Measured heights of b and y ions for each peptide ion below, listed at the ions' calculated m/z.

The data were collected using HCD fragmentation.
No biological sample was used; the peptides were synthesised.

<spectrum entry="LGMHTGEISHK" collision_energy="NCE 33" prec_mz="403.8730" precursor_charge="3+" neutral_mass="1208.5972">
<x>147.113 171.113 284.172 371.204 454.733 484.288 520.253 540.260 548.764 670.352 726.324 771.400 908.458</x>
<h>413 142 478 452 999 237 200 459 748 591 164 909 259</h>
<label>"y1" "b2" "y2" "y3" "y8(2+)" "y4" "y9(2+)" "b5" "y10(2+)" "y6" "b7" "y7" "y8"</label>
</spectrum>

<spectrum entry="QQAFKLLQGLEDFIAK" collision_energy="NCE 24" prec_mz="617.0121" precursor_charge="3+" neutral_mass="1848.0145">
<x>147.113 218.150 257.124 510.772 567.314 593.329 687.903 722.372 761.437 796.956 892.477 1020.536</x>
<h>192 190 140 173 167 168 268 580 339 999 689 150</h>
<label>"y1" "y2" "b2" "y9(2+)" "y10(2+)" "y5" "y12(2+)" "y6" "y13(2+)" "y14(2+)" "y8" "y9"</label>
</spectrum>

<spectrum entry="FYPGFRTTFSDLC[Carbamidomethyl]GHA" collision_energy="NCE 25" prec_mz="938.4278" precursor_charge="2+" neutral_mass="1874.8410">
<x>227.114 284.135 311.139 444.166 557.250 612.282 759.309 768.383 783.362 864.894 893.904 970.478 1117.547 1319.605 1432.690 1565.717 1592.720 1649.742</x>
<h>165 155 73 125 142 29 30 33 999 92 309 28 37 216 90 170 125 150</h>
<label>"y2" "y3" "b2" "y4" "y5" "b5" "y7" "b6" "y14(2+)" "y15(2+)" "b15(2+)" "b8" "b9" "b11" "b12" "y14" "b13" "b14"</label>
</spectrum>

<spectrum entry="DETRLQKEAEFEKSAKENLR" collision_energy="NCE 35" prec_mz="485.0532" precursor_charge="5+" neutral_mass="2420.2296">
<x>175.119 245.077 251.616 288.203 315.854 330.195 346.124 365.714 402.246 407.891 409.230 436.235 450.905 473.277 474.584 500.757 502.226 517.599 531.289 537.799 560.297 600.796 611.333 615.310 630.990 659.383 674.331 675.854 711.373 730.421 743.368 775.894 817.453 839.942 871.463 945.548 1074.590</x>
<h>565 511 72 331 82 352 20 207 653 351 999 55 33 797 199 73 294 110 975 345 239 72 653 146 25 338 54 286 484 245 247 229 460 38 42 71 25</h>
<label>"y1" "b2" "b4(2+)" "y2" "y8(3+)" "y5(2+)" "b3" "y6(2+)" "y3" "y10(3+)" "y7(2+)" "b7(2+)" "y11(3+)" "y8(2+)" "y12(3+)" "b8(2+)" "b4" "y13(3+)" "y4" "y9(2+)" "y14(3+)" "b10(2+)" "y10(2+)" "b5" "b16(3+)" "y5" "b11(2+)" "y11(2+)" "y12(2+)" "y6" "b6" "y13(2+)" "y7" "y14(2+)" "b7" "y8" "y9"</label>
</spectrum>

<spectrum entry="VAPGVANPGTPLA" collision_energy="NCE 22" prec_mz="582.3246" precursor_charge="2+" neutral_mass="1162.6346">
<x>171.113 203.139 268.166 300.192 325.187 401.239 424.255 458.261 495.293 555.314 609.336 669.357 706.388 740.394 763.410 864.457 961.510 993.536</x>
<h>62 13 9 999 91 49 124 13 119 841 428 130 12 55 52 584 11 46</h>
<label>"b2" "y2" "b3" "y3" "b4" "y4" "b5" "y5" "b6" "y6" "b7" "y7" "b8" "y8" "b9" "b10" "b11" "y11"</label>
</spectrum>

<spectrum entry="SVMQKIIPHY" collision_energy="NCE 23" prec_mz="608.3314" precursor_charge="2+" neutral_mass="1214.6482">
<x>182.081 187.108 318.148 319.140 416.193 446.207 449.265 449.761 515.281 517.794 529.277 564.815 574.302 642.361 687.386 770.456 800.470 897.523 898.515 1029.555</x>
<h>42 207 67 151 999 90 16 71 782 780 259 38 89 212 344 208 783 117 191 302</h>
<label>"y1" "b2" "b3" "y2" "y3" "b4" "b8(2+)" "y7(2+)" "y8(2+)" "b9(2+)" "y4" "y9(2+)" "b5" "y5" "b6" "y6" "b7" "b8" "y7" "y8"</label>
</spectrum>

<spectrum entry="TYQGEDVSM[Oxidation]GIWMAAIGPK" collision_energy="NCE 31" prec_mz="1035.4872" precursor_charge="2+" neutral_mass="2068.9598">
<x>147.113 244.166 265.118 301.187 393.177 414.271 450.198 485.308 556.345 687.386 694.268 793.336 873.465 903.432 1043.571 1190.606 1277.638 1491.733 1677.797</x>
<h>85 246 384 999 123 392 81 564 443 130 104 99 875 118 682 286 926 216 114</h>
<label>"y1" "y2" "b2" "y3" "b3" "y4" "b4" "y5" "y6" "y7" "b6" "b7" "y8" "y17(2+)" "y10" "y11" "y12" "y14" "y16"</label>
</spectrum>

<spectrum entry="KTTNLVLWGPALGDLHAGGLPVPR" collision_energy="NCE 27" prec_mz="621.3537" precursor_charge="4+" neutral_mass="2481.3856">
<x>175.119 186.124 223.124 230.150 234.650 272.172 279.666 329.200 331.198 371.240 385.742 434.582 445.241 452.262 458.261 468.293 478.782 490.612 507.293 508.804 509.619 555.819 558.325 566.317 571.646 581.377 591.338 594.828 609.341 638.398 647.880 651.370 657.393 676.390 686.888 695.420 735.415 763.926 766.457 770.477 785.438 856.965 858.975 903.516 913.507 951.515 956.556 1013.578 1016.600 1131.627 1181.668 1188.648 1301.732</x>
<h>10 14 1 7 38 129 18 104 7 8 40 3 40 70 10 173 56 999 115 169 188 24 220 136 94 10 15 443 19 21 4 266 264 2 168 92 628 538 89 341 3 168 3 37 55 5 74 104 21 6 16 25 4</h>
<label>"y1" "y3(2+)" "b4(2+)" "b2" "y4(2+)" "y2" "b5(2+)" "b6(2+)" "b3" "y3" "b7(2+)" "y13(3+)" "b4" "y9(2+)" "y14(3+)" "y4" "b8(2+)" "y15(3+)" "b9(2+)" "y10(2+)" "y16(3+)" "b10(2+)" "b5" "y11(2+)" "y17(3+)" "y5" "b11(2+)" "y12(2+)" "y18(3+)" "y6" "b12(2+)" "y13(2+)" "b6" "b13(2+)" "y14(2+)" "y7" "y15(2+)" "y16(2+)" "y8" "b7" "y23(3+)" "y17(2+)" "b16(2+)" "y9" "y18(2+)" "b19(2+)" "b8" "b9" "y10" "y11" "b11" "y12" "y13"</label>
</spectrum>

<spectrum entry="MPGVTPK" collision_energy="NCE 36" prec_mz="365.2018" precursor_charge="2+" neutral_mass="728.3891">
<x>147.113 229.101 244.166 286.122 299.682 345.213 385.190 444.282 501.303 598.356</x>
<h>216 11 999 16 206 242 4 23 347 155</h>
<label>"y1" "b2" "y2" "b3" "y6(2+)" "y3" "b4" "y4" "y5" "y6"</label>
</spectrum>

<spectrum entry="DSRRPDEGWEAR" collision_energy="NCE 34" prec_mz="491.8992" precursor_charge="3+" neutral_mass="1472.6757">
<x>175.119 203.066 246.156 258.138 281.143 306.664 309.653 359.167 364.178 375.199 428.699 457.210 480.215 515.268 550.249 558.265 561.278 612.321 614.771 618.299 650.289 747.342 862.369 959.422</x>
<h>664 20 718 61 14 488 12 30 999 225 92 53 77 17 105 97 95 13 417 242 83 355 19 39</h>
<label>"y1" "b2" "y2" "b4(2+)" "y4(2+)" "b5(2+)" "y5(2+)" "b3" "b6(2+)" "y3" "b7(2+)" "b8(2+)" "y8(2+)" "b4" "b9(2+)" "y9(2+)" "y4" "b5" "b10(2+)" "y5" "b11(2+)" "y6" "y7" "y8"</label>
</spectrum>

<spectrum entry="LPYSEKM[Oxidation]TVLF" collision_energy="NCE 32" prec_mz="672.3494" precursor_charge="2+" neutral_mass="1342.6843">
<x>166.086 211.144 279.170 374.207 433.210 461.239 483.734 533.268 589.810 590.282 615.807 718.377 754.417 865.412 966.460 970.491 1065.529 1133.555 1178.613 1230.608</x>
<h>655 575 999 169 63 183 320 313 49 143 280 222 90 183 306 224 520 213 73 77</h>
<label>"y1" "b2" "y2" "b3" "b7(2+)" "b4" "b8(2+)" "b9(2+)" "b10(2+)" "b5" "y10(2+)" "b6" "y6" "b7" "b8" "y8" "b9" "y9" "b10" "y10"</label>
</spectrum>

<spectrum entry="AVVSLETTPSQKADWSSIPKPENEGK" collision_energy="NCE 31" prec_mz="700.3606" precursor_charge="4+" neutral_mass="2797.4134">
<x>147.113 171.113 204.134 270.181 333.177 357.213 447.220 449.735 470.297 496.244 506.277 549.793 576.262 593.309 634.318 666.669 673.315 686.349 700.352 734.034 743.862 777.048 779.381 801.410 807.412 814.743 843.428 843.754 876.777 898.463 907.458 950.974 950.986 999.500 999.513 1011.547 1050.024 1098.579 1100.548 1165.069 1185.611 1371.690 1486.717 1557.754</x>
<h>44 734 175 132 18 80 59 245 17 57 29 16 17 28 25 291 590 83 351 118 27 166 51 57 16 152 47 296 122 999 27 33 33 604 604 52 117 41 223 76 74 45 23 19</h>
<label>"y1" "b2" "y2" "b3" "y3" "b4" "y4" "y8(2+)" "b5" "y13(3+)" "y9(2+)" "y10(2+)" "y5" "y11(2+)" "y17(3+)" "y18(3+)" "y6" "y12(2+)" "y19(3+)" "y20(3+)" "y13(2+)" "y21(3+)" "y14(2+)" "y7" "b15(2+)" "y22(3+)" "y15(2+)" "y23(3+)" "y24(3+)" "y8" "y16(2+)" "y17(2+)" "b18(2+)" "y18(2+)" "b19(2+)" "y9" "y19(2+)" "y10" "y20(2+)" "y21(2+)" "y11" "y12" "y13" "y14"</label>
</spectrum>